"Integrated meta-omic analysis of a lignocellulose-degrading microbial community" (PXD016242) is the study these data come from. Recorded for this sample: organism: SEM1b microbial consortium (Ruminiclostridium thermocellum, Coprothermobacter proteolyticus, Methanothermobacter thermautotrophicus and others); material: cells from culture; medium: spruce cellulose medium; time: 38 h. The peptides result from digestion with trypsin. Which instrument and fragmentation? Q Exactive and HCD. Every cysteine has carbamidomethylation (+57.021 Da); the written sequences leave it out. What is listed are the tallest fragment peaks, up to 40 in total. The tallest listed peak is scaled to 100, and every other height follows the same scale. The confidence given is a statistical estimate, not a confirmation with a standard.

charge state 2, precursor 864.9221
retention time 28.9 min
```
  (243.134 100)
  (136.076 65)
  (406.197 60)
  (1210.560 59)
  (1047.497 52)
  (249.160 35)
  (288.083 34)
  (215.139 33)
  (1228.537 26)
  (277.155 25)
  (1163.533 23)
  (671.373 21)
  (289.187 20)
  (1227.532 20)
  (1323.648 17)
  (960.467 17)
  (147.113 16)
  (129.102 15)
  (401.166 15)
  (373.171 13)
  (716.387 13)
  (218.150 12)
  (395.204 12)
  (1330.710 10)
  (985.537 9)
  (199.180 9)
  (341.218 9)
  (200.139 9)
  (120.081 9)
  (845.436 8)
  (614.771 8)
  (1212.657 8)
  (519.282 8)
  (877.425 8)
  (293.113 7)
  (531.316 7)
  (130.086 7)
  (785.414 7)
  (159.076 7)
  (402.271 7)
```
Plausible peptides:
1. LEYLYSDEGQEIAAK (confidence 0.99)
PTMs: none
Calculated monoisotopic mass: 1727.8254 Da
Precursor mass error: +2.5 ppm
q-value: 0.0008
Protein's organism: Acetivibrio thermocellus
Identified fragments:
* 243.134 = b2
* 136.076 = imm. Y
* 406.197 = b3
* 1210.560 = y11
* 1047.497 = y10
* 249.160 = YL-CO internal
* 215.139 = a2
* 277.155 = YL internal
* 289.187 = y3
* 1323.648 = y12
* 960.467 = y9
* 147.113 = y1
* 129.102 = y1-H2O
* 218.150 = y2
* 200.139 = y2-H2O
* 845.436 = y8
* 519.282 = b4
* 293.113 = EY internal
* 531.316 = y5
* 130.086 = y1-NH3
* 402.271 = y4